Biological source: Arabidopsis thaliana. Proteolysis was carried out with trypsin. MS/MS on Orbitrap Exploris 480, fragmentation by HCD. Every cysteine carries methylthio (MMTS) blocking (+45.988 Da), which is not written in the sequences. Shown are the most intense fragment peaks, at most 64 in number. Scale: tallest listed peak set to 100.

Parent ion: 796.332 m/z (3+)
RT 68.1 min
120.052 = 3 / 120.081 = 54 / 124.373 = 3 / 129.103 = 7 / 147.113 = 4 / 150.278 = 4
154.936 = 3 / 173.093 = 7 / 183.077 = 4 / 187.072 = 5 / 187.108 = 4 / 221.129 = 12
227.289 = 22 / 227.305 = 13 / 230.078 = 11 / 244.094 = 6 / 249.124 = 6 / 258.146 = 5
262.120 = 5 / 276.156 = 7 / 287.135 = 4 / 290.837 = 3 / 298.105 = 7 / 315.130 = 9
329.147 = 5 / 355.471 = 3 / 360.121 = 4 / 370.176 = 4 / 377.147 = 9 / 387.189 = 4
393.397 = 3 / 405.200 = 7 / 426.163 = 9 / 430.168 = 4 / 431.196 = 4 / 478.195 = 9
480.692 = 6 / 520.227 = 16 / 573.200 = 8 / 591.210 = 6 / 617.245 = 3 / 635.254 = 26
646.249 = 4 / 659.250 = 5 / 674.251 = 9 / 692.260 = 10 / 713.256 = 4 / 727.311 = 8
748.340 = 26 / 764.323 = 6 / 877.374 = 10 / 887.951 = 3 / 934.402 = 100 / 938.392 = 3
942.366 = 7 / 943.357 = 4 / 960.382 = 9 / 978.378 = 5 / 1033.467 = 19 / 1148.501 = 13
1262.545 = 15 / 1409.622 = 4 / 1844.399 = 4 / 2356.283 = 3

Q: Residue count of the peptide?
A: Peptide length = 21 residues.

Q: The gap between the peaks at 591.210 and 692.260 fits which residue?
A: The difference is 101.050, which corresponds to threonine (T), residue mass 101.048.

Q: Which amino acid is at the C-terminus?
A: Lysine, i.e. K.

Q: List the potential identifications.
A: EADQM[Oxidation]TGQTFNDVGEIDDEEK, probability 99%

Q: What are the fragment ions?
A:
120.08 → Imm-F
129.10 → y1-18
147.11 → y1
173.09 → a2
183.08 → b2-18
187.07 → internal AD
221.13 → internal TF-28
230.08 → internal ND
244.09 → internal DQ
249.12 → internal TF
258.15 → y2-18
262.12 → internal FN
276.16 → y2
287.14 → internal TGQ
298.11 → b3-18
315.13 → internal ADQ
329.15 → internal NDV
377.15 → internal FND
387.19 → y3-18
405.20 → y3
426.16 → b4-18
478.20 → internal TFND
520.23 → y4
573.20 → b5-18
591.21 → b5
617.25 → y5-18
635.25 → y5
674.25 → b6-18
692.26 → b6
748.34 → y6
877.37 → y7
934.40 → y8
960.38 → b9-18
978.38 → b9
1033.47 → y9
1148.50 → y10
1262.55 → y11
1409.62 → y12

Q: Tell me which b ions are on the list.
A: b5, b6 and b9.

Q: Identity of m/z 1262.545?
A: m/z 1262.545 is y11: the last 11 residues (NDVGEIDDEEK), charge 1+.